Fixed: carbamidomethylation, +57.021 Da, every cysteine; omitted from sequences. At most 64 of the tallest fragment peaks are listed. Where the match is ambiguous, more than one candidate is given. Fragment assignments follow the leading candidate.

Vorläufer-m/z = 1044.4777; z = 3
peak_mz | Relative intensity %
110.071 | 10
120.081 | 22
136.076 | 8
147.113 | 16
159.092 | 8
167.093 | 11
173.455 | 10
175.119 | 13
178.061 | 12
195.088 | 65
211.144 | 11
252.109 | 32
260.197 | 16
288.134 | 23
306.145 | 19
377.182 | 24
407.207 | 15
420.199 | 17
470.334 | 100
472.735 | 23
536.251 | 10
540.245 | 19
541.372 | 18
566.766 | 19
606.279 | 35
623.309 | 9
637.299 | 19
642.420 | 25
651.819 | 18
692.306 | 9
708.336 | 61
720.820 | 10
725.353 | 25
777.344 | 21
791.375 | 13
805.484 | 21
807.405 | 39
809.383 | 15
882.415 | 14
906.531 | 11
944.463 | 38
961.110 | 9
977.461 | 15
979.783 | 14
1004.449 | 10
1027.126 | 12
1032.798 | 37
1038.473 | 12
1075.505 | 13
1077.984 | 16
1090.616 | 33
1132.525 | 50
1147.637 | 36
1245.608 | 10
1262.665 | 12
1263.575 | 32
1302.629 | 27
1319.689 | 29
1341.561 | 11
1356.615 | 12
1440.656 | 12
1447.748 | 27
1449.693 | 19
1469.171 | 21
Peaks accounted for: 175.119 y1, 407.207 y3, 536.251 y4, 637.299 y5, 708.336 y6, 807.405 y7, 944.463 y8, 472.735 y8²⁺, 1075.505 y9, 1132.525 y10, 566.766 y10²⁺, 1245.608 y11, 623.309 y11²⁺, 1302.629 y12, 651.819 y12²⁺, 1449.693 y13, 725.353 y13²⁺, 882.415 y16²⁺, 1004.449 y18²⁺, 1077.984 y19²⁺, 1263.575 y23²⁺, 1356.615 y24²⁺, 1440.656 y26²⁺, 1469.171 y27²⁺, 979.783 y27³⁺, 195.088 b2, 252.109 b3, 420.199 b5, 606.279 b6, 777.344 b8, 977.461 b10, 167.093 a2, 1038.473 prec-H2O³⁺, 110.071 imm(H), 120.081 imm(F), 159.092 imm(W)
Candidate: GHGPAWGNSLFEDNAEFGLGMHVATETMR
Estimated confidence: 0.99
PTMs: none
Chemical formula: C136H199N39O43S2
Matched intensity: 57%
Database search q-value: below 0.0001
Source protein: Pyruvate-ferredoxin/flavodoxin oxidoreductase (por, A0AA86AQI5)
Measured neutral mass: 3130.411 Da
Residues whose order the peaks leave open: G1-H2, P4-A5, G7-N8, S9-L10, E12-D13, N14-E16, T27-M28
Likely co-fragmented peptide: ASFAYSTVSDDQSVLLGAGNGPSTYTAPLIK (3+, m/z 1044.19): 147.113 y1, 260.197 y2, 306.145 b3, 377.182 b4, 470.334 y4, 540.245 b5, 541.372 y5, 642.420 y6, 805.484 y7, 906.531 y8, 1090.616 y10, 1147.637 y11

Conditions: The study covers Sulfurospirillum multivorans and Sulfurospirillum cavolei NBRC 109482. Recorded for this sample: material: cells; extract: crude extract, short SDS gel cleanup. Cleaved with trypsin. Instrument and fragmentation method: Orbitrap Fusion, HCD.